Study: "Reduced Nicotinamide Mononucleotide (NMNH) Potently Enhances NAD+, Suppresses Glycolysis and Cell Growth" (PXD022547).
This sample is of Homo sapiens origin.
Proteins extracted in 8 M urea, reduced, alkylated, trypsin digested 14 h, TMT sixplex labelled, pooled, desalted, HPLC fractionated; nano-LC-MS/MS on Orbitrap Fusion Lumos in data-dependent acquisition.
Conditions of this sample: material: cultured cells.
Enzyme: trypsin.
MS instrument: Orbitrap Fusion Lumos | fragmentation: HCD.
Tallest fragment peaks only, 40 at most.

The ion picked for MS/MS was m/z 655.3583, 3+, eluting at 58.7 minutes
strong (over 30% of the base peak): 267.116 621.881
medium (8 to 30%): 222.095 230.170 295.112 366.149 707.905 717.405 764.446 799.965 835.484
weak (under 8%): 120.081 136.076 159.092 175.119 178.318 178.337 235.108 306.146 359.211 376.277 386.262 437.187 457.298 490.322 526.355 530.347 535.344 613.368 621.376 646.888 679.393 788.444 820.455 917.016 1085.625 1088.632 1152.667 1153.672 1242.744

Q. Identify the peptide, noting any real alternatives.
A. MYAALGDPK[+229.1629]APGLGAFR (confident, 99%)

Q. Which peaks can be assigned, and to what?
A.
175.12	y1
717.41	y7
359.21	y7²⁺
788.44	y8
1242.74	y10
621.88	y10²⁺
679.39	y11²⁺
707.91	y12²⁺
764.45	y13²⁺
799.97	y14²⁺
835.48	y15²⁺
917.02	y16²⁺
295.11	b2
366.15	b3
437.19	b4
613.37	y10-NH3²⁺
267.12	a2
235.11	internal YA
306.15	internal YAA
526.36	internal PK[+229.1629]A
120.08	immonium F
136.08	immonium Y
230.17	tag ion

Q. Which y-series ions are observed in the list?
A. y1, y7, y8, y10, y11, y12, y13, y14, y15 and y16.

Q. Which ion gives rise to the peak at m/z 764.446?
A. Identity of m/z 764.446: y13²⁺ - the last 13 residues (LGDPKAPGLGAFR), charge 2+.

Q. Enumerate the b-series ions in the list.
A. b2, b3 and b4.

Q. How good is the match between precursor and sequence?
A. We calculate m/z 655.3590, so the error is -1.1 ppm.